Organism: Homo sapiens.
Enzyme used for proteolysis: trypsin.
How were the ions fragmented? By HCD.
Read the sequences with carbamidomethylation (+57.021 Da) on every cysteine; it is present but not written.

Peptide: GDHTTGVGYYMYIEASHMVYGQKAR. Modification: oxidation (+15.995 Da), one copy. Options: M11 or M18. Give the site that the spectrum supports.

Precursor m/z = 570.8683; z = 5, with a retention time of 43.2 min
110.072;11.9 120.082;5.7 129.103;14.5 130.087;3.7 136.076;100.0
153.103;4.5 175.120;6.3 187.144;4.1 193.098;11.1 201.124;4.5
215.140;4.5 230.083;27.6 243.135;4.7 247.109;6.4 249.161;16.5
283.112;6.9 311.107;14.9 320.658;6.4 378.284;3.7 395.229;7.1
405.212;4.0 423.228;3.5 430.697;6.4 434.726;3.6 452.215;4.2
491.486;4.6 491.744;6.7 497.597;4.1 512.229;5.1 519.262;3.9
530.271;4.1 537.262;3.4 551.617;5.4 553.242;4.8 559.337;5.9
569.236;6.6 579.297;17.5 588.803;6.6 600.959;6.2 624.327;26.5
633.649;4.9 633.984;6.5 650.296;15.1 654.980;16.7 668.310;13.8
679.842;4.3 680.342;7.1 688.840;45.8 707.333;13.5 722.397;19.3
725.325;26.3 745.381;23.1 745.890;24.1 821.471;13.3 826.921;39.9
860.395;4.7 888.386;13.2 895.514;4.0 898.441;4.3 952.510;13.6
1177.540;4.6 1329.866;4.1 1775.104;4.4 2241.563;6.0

y11++ at 624.327, y12++ at 688.840 and y14++ at 826.921 can be explained by M11 but not by M18. Modified at M11: GDHTTGVGYYM[+15.9949]YIEASHMVYGQKAR.

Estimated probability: 0.99
Ions assigned:
- 110.072: Imm-H
- 136.076: Imm-Y
- 175.120: y1
- 215.140: internal IE-CO
- 243.135: internal IE
- 283.112: internal YM[+15.9949]-CO
- 311.107: internal YM[+15.9949]
- 551.617: y14+++
- 559.337: y5
- 569.236: b6
- 588.803: y10++
- 624.327: y11++
- 650.296: b7-H2O
- 654.980: y16+++
- 668.310: b7
- 679.842: y12-H2O++
- 680.342: y12-NH3++
- 688.840: y12++
- 722.397: y6
- 725.325: b8
- 745.381: y13++
- 821.471: y7
- 826.921: y14++
- 860.395: a9
- 888.386: b9
- 952.510: y8